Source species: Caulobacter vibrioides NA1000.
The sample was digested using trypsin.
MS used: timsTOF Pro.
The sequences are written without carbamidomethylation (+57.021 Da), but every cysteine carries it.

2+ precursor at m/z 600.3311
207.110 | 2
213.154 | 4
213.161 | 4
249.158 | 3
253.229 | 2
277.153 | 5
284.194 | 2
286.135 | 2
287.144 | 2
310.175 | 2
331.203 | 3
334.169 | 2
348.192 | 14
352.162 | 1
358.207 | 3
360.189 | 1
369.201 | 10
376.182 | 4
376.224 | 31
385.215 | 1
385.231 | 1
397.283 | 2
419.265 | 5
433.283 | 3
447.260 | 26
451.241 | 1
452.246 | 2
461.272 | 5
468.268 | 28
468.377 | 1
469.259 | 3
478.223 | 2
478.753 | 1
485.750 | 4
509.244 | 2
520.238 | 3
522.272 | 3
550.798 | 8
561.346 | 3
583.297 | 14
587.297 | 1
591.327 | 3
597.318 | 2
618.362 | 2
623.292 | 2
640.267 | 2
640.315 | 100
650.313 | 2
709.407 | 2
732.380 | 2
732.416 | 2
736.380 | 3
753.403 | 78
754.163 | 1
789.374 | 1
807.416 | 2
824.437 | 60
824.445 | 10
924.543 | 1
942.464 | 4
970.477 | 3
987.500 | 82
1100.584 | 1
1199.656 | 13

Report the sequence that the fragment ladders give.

Precursor at m/z 600.3311 and 2+, hence neutral mass 1198.648 Da.

For the y series, read from the C-terminus and start from water plus a proton (19.018):
y? 369.201: +350.183 = an unassigned stretch
y? 468.268: +99.067 = V
y? 583.297: +115.029 = D
y? 640.315: +57.018 = G
y? 753.403: +113.088 = L/I
y? 824.437: +71.034 = A
y? 987.500: +163.063 = Y
y? 1100.584: +113.084 = L/I
From the final y ion to the whole peptide (MH+): 99.07 = V

b series | from N-terminus | start H+ (1.007):
b2 213.161: +212.154 = maybe L/I + V; order not shown
b3 376.224: +163.063 = Y
b4 447.260: +71.036 = A

That gives VLYALGDV[350.183]; these steps do not settle the rest. L = Leu or Ile.

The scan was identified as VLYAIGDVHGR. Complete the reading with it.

The gap of 350.183 is HGR, calculated 350.181.
Its calculated mass is 1198.646 Da, and the precursor gives 1198.648.

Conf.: 99%
Fragment matches:
- b2, 213.161
- int. LY-CO, 249.158
- int. LY, 277.153
- int. LYA, 348.192
- int. DVH, 352.162
- b3-H2O, 358.207
- y3, 369.201
- b3, 376.224
- a4, 419.265
- b4, 447.260
- y4-NH3, 451.241
- y4, 468.268
- y10²⁺, 550.798
- y5, 583.297
- parent-H2O²⁺, 591.327
- y6-NH3, 623.292
- y6, 640.315
- y7-NH3, 736.380
- y7, 753.403
- y8-NH3, 807.416
- y8, 824.437
- y9-NH3, 970.477
- y9, 987.500
- y10, 1100.584
- parent, 1199.656